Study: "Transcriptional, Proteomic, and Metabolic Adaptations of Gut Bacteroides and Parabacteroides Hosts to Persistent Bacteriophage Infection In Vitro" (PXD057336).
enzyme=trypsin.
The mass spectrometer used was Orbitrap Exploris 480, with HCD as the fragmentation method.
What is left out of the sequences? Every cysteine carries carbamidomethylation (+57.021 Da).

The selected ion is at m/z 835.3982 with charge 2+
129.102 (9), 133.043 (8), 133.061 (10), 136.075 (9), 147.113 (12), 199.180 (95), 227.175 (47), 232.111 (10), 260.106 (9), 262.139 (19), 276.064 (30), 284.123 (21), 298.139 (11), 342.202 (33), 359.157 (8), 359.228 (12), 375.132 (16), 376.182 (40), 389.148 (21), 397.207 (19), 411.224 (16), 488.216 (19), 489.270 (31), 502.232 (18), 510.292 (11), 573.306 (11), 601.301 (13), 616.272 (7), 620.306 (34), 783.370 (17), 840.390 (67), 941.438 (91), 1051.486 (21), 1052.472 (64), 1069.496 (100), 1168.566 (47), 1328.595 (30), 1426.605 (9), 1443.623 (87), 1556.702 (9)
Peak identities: 129.10: y1-H2O, 133.04: immonium C(cam), 136.08: immonium Y, 147.11: y1, 199.18: a2, 227.18: b2, 232.11: internal-CV-CO, 260.11: internal-CV, 262.14: y2, 276.06: internal-DC, 342.20: b3, 359.16: y3-NH3, 375.13: internal-DCV, 376.18: y3, 389.15: internal-LDC, 488.22: internal-LDCV, 489.27: y4, 502.23: b4, 573.31: a5, 601.30: b5, 620.31: y5, 783.37: y6, 840.39: y7, 941.44: y8, 1051.49: y9-H2O, 1052.47: y9-NH3, 1069.50: y9, 1168.57: y10, 1328.60: y11, 1426.61: y12-NH3, 1443.62: y12, 1556.70: y13
Leading candidate: ILDCVQTGYMLNDK
Estimated confidence: near certain, 99%
Modifications: only the fixed ones | Elemental formula: C71H116N18O24S2 | Monoisotopic mass: 1668.7851 Da | Precursor mass error: -2.0 ppm | Bonds covered: 13 of 13 | Species: Bacteroides intestinalis | Order not shown by the fragments: none